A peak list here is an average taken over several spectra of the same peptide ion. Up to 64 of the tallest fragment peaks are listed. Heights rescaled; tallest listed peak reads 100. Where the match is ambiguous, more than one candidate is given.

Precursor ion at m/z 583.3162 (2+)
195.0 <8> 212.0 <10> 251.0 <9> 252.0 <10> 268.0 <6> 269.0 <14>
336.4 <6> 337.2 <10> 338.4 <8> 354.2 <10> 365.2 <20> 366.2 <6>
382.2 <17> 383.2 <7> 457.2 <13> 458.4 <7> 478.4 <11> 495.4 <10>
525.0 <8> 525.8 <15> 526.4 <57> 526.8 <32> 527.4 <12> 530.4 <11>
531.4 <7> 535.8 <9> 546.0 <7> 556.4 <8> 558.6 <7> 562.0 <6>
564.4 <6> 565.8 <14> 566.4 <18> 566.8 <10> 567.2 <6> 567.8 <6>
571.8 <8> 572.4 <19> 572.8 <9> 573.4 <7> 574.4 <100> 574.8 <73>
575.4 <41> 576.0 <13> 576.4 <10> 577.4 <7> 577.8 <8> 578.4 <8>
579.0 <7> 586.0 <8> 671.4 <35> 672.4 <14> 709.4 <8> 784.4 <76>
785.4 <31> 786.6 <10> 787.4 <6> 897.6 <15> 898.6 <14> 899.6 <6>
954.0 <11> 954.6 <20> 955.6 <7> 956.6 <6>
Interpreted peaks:
| m/z | ion |
|---|---|
| 457.2 | y3 |
| 572.4 | y4 |
| 671.4 | y5 |
| 336.4 | y5^2 |
| 784.4 | y6 |
| 897.6 | y7 |
| 954.6 | y8 |
| 526.4 | y9^2 |
| 212.0 | b2 |
| 269.0 | b3 |
| 382.2 | b4 |
| 495.4 | b5 |
| 709.4 | b7 |
| 195.0 | b2-NH3 |
| 251.0 | b3-H2O |
| 252.0 | b3-NH3 |
| 365.2 | b4-NH3 |
| 354.2 | a4 |
| 574.4 | parent-H2O^2 |
| 366.2 | b4-NH3 iso1 |
| 672.4 | y5 iso1 |
| 785.4 | y6 iso1 |
| 955.6 | y8 iso1 |
Peptide: NPGIIVDYFK
How sure: 0.99
Modifications: none
Molecular formula: C56H84N12O15
Backbone bonds with an ion: 7 of 9
Order taken from the database: Y8-K10

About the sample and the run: The sample analysed here came from Danio rerio. Fragmentation: CID. Fragments were measured at unit resolution, so match them within 0.5 m/z.